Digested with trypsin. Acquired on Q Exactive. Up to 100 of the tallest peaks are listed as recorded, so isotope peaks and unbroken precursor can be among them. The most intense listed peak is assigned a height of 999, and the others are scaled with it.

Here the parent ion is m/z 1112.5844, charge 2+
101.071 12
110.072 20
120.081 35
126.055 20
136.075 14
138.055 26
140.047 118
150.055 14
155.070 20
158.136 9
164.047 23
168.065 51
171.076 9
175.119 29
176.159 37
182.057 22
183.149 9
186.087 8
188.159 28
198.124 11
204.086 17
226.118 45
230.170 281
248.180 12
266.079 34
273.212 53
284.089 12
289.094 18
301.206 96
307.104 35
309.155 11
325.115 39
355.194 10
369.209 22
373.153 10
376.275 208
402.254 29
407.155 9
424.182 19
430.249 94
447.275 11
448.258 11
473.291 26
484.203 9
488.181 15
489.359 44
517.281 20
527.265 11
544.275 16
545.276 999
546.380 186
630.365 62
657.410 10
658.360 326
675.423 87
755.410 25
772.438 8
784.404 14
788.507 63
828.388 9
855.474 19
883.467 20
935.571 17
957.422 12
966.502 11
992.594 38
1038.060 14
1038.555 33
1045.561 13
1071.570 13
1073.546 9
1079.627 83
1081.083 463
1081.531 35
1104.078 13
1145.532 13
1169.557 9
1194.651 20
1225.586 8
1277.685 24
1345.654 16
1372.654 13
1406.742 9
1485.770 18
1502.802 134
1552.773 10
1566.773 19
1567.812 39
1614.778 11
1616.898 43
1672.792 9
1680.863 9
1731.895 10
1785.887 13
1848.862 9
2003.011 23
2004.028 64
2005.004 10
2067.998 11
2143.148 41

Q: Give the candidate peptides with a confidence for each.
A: (+229.16)-AEDIPQM(+15.99)DSGFIEGIK(+229.16) 99%

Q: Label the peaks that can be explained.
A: 545.276 -> b3; 658.360 -> b4; 230.170 -> cleaved tag; 376.275 -> y1; 546.380 -> y3; 1502.802 -> y12-CH4SO; 301.206 -> b1; 430.249 -> b2; 675.423 -> y4; 1079.627 -> y8; 788.507 -> y5; 630.365 -> a4; 273.212 -> a1; 226.118 -> internal-PQ; 489.359 -> y2; 992.594 -> y7; 1081.531 -> b8-CH4SO; 120.081 -> imm. F; 402.254 -> a2; 755.410 -> b5; 1277.685 -> y10-CH4SO; 1194.651 -> y9; 883.467 -> b6; 517.281 -> a3; 855.474 -> a6; 935.571 -> y6; 488.181 -> internal-PQM(+15.99)D; 1372.654 -> b11-CH4SO; 1145.532 -> b8; 101.071 -> imm. Q; 1614.778 -> b13-CH4SO; 966.502 -> b7-CH4SO; 527.265 -> b3-H2O; 198.124 -> internal-PQ-CO; 373.153 -> internal-PQM(+15.99); 657.410 -> y4-H2O; 407.155 -> internal-DSGF; 1225.586 -> b10-CH4SO

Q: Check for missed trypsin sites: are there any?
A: None.